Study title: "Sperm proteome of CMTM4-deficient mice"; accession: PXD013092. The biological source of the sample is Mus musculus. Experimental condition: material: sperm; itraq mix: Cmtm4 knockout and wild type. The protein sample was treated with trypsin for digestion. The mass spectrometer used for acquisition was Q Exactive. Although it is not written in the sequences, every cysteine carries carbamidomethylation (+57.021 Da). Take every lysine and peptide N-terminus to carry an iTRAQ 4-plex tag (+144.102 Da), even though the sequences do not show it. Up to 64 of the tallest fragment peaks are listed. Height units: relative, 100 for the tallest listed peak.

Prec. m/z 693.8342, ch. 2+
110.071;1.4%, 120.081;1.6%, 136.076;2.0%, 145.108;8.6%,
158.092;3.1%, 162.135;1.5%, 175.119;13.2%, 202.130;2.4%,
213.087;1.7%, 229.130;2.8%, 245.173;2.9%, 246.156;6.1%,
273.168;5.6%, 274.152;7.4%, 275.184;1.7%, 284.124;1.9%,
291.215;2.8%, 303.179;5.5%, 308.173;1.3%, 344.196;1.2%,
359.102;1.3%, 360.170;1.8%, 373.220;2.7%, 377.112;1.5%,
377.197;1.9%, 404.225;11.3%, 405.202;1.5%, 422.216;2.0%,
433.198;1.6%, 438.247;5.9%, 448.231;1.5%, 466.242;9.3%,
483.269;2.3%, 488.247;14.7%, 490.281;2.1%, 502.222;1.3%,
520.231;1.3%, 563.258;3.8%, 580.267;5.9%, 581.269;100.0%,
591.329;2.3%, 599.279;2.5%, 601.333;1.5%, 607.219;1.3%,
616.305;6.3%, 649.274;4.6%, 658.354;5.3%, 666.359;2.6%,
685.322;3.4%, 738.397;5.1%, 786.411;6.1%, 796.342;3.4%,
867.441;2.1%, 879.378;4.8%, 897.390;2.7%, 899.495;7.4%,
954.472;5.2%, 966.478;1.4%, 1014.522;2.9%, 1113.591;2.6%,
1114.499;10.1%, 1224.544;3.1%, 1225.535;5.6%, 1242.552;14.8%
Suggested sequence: QCSEFTLMAR (99%)
Modified residues: only the fixed ones | Elemental formula: C55[13C]3H95N16[15N]O18S2 | Precursor mass error: -1.1 ppm | Matched intensity: 29%
Peak identities: 175.119 = y1+, 1114.499 = y9+, 145.108 = tag ion, 246.156 = y2+, 273.168 = b1+, 954.472 = y8+, 738.397 = y6+, 879.378 = b6-H2O+, 649.274 = b4+, 796.342 = b5+, 685.322 = precursor-NH3++, 158.092 = y1-NH3+, 245.173 = a1+, 229.130 = y2-NH3+, 897.390 = b6+, 591.329 = y5+, 867.441 = y7+, 490.281 = y4+, 377.197 = y3+, 360.170 = y3-NH3+, 433.198 = b2+, 120.081 = F immonium, 405.202 = a2+, 377.112 = int CSE, 359.102 = int CSE-H2O, 502.222 = b3-H2O+, 520.231 = b3+